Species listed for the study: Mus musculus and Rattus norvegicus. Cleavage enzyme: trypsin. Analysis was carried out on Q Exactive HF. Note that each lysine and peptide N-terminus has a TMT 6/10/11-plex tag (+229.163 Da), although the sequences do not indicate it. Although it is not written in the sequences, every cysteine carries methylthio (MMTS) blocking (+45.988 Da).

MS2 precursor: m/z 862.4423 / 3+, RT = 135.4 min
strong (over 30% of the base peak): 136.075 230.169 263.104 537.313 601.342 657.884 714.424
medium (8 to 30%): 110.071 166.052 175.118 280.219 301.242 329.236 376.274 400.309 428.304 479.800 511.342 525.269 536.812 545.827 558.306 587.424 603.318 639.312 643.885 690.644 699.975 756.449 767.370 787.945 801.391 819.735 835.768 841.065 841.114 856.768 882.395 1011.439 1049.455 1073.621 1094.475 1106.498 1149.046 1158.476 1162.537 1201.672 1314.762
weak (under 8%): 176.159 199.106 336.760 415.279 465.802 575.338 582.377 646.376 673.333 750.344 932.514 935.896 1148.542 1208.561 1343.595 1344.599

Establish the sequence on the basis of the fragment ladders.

The uncharged mass of the precursor at m/z 862.4423 (3+) is 2584.305 Da.

The y series goes from the C-terminus, and its starting value is water plus a proton (19.018):
y1 376.274: +357.256 = K(+229.16)
y2 525.269: +148.995 = C(+45.99)
y3 639.312: +114.043 = N
y4 767.370: +128.058 = Q
y5 882.395: +115.025 = D
y6 1011.439: +129.044 = E
y7 1158.476: +147.037 = M(+15.99)
How far from the last y ion to MH+? 1426.84 = an unresolved gap

b series, reading in from the N-terminus, initial value a proton (1.007):
b1 587.424: +586.417 = K(+229.16) with the terminal +229.16
b ion 1073.621: +486.197 = an unresolved gap
b ion 1201.672: +128.051 = Q
b ion 1314.762: +113.090 = L/I

b 1314.762 plus y 1158.476 differs from the neutral mass plus two protons by 113.08 = L/I

These steps get as far as K(486.197 Da)QLLM(+15.99)EDQNCK, leaving the gaps open. I and L are not distinguished.

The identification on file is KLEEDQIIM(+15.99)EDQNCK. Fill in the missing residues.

LEED weighs 486.196, for the gap of 486.197.
Whole peptide: calculated 2584.316 Da, measured 2584.305.

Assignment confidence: 0.99
Ion assignments: 376.274 [y1 +K], 525.269 [y2 +C], 639.312 [y3 +N], 767.370 [y4 +Q], 882.395 [y5 +D], 1011.439 [y6 +E], 1158.476 [y7 +M(+15.99)], 587.424 [b1 +K], 415.279 [b3(2+) +LE], 479.800 [b4(2+) +E], 1073.621 [b5 +D], 537.313 [b5(2+)], 1201.672 [b6 +Q], 601.342 [b6(2+)], 1314.762 [b7 +I], 657.884 [b7(2+)], 714.424 [b8(2+) +I], 787.945 [b9(2+) +M(+15.99)], 750.344 [y4-NH3], 1094.475 [y7-CH4SO], 841.114 [precursor-CH4SO(3+)], 856.768 [precursor-NH3(3+)], 230.169 [tag ion]